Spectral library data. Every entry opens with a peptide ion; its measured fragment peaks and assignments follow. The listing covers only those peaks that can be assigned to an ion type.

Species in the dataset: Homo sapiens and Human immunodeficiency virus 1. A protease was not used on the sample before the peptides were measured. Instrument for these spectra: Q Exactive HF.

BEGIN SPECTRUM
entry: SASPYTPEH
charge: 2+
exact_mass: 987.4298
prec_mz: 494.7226
70.065; 78 (immonium P)
110.072; 27 (immonium H)
131.082; 29 (a2)
136.076; 54 (immonium Y)
156.077; 43 (y1)
157.097; 14 (internal SP-28)
159.077; 49 (b2)
167.081; 13 (internal SP-18)
185.092; 10 (internal SP)
233.128; 11 (internal PY-28)
246.108; 15 (b3)
261.123; 8 (internal PY)
382.173; 41 (y3)
483.220; 32 (y4)
628.272; 7 (y5-18)
646.283; 18 (y5)
725.323; 23 (y6-18)
743.336; 100 (y6)
812.357; 21 (y7-18)
830.364; 25 (y7)
END SPECTRUM
Certainty: 99%